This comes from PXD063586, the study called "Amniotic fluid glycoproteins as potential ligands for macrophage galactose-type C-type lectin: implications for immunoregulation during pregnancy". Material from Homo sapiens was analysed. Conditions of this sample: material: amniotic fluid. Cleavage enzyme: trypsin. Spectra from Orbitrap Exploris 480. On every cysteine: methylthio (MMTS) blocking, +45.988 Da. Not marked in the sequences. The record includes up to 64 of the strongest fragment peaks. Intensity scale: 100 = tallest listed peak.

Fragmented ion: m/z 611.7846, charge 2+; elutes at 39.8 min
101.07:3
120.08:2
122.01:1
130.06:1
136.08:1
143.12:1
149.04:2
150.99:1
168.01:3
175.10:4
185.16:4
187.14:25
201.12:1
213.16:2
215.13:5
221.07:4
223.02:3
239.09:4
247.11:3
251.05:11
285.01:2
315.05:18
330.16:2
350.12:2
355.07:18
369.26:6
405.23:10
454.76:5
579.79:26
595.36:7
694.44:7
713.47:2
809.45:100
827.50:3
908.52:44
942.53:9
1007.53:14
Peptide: LVRPEVDVM(+15.99)C [very strong, 99%]
Elemental formula: C50H87N13O16S3; Calculated monoisotopic mass: 1221.5556 Da; Bond coverage: 6 of 9; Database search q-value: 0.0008; Taxon: Homo sapiens; Measured neutral mass: 1221.555 Da; Order not fixed by the main ion series: L1-V2, P4-E5, V6-D7
Fragment matches:
101.07:3 (none)
120.08:2 (none)
122.01:1 (none)
130.06:1 (none)
136.08:1 (none)
143.12:1 (none)
149.04:2 (none)
150.99:1 (none)
168.01:3 (y1)
175.10:4 (none)
185.16:4 (a2)
187.14:25 (none)
201.12:1 (none)
213.16:2 (b2)
215.13:5 (none)
221.07:4 (none)
223.02:3 (none)
239.09:4 (none)
247.11:3 (int. VM(+15.99))
251.05:11 (y2-CH4SO)
285.01:2 (none)
315.05:18 (y2)
330.16:2 (none)
350.12:2 (y3-CH4SO)
355.07:18 (none)
369.26:6 (b3)
405.23:10 (b7(2+))
454.76:5 (b8(2+))
579.79:26 (p-CH4SO(2+))
595.36:7 (b5)
694.44:7 (none)
713.47:2 (none)
809.45:100 (b7)
827.50:3 (none)
908.52:44 (b8)
942.53:9 (none)
1007.53:14 (none)